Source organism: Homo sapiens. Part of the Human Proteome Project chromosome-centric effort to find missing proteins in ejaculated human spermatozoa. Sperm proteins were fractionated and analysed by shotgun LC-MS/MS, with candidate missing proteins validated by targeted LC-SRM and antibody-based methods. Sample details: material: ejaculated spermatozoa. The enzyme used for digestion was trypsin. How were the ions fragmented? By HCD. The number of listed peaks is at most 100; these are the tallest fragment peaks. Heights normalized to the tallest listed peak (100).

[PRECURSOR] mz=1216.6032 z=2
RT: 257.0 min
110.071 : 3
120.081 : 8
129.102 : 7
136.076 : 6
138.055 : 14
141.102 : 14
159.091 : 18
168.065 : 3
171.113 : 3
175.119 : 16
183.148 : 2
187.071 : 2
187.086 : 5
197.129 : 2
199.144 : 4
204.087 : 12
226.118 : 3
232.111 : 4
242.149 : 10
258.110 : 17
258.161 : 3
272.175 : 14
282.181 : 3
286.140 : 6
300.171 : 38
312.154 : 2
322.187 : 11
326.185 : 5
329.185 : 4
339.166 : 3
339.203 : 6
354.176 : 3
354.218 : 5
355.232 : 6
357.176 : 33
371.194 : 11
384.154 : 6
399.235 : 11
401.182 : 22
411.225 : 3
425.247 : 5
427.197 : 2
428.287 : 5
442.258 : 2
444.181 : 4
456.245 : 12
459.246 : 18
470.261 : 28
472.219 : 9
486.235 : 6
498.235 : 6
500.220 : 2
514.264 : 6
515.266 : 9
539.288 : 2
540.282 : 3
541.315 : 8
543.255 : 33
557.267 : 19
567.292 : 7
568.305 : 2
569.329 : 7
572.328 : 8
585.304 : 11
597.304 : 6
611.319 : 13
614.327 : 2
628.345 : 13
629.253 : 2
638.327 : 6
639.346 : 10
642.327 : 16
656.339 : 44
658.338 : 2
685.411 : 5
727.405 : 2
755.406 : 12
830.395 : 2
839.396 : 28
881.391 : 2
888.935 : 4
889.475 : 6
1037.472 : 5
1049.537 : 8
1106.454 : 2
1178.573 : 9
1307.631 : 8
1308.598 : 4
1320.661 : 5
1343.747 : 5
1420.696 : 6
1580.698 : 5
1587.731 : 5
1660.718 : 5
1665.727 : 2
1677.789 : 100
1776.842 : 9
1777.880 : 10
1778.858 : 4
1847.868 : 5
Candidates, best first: {"IWVDAAVPC[+57.0215]LEEC[+57.0215]GFLLHFR": "very high"}
Chemical formula: C112H166N28O29S2 | Mass error: +4.2 ppm | Intensity explained: 58% | Cleavages seen: 15 of 19 | Order not fixed by the main ion series: I1-W2, P8-C9, C13-F15
Annotation: 175.119 (y(1)+ +R) | 322.187 (y(2)+ +F) | 459.246 (y(3)+ +H) | 572.328 (y(4)+ +L) | 685.411 (y(5)+ +L) | 1049.537 (y(8)+ +C[+57.0215]GF) | 1178.573 (y(9)+ +E) | 1307.631 (y(10)+ +E) | 1420.696 (y(11)+ +L) | 1677.789 (y(13)+ +PC[+57.0215]) | 839.396 (y(13)++) | 1776.842 (y(14)+ +V) | 888.935 (y(14)++) | 1847.868 (y(15)+ +A) | 300.171 (b(2)+ +IW) | 399.235 (b(3)+ +V) | 514.264 (b(4)+ +D) | 585.304 (b(5)+ +A) | 656.339 (b(6)+ +A) | 755.406 (b(7)+ +V) | 830.395 (y(13)-H2O++) | 567.292 (b(5)-H2O+) | 638.327 (b(6)-H2O+) | 272.175 (a(2)+) | 628.345 (a(6)+) | 171.113 (int AV) | 187.071 (int DA) | 197.129 (int VP) | 242.149 (int AAV) | 258.110 (int DAA) | 286.140 (int VDA) | 339.203 (int AAVP) | 357.176 (int VDAA) | 401.182 (int WVD) | 472.219 (int WVDA) | 500.220 (int PC[+57.0215]LE) | 110.071 (Imm-H) | 120.081 (Imm-F) | 159.091 (Imm-W)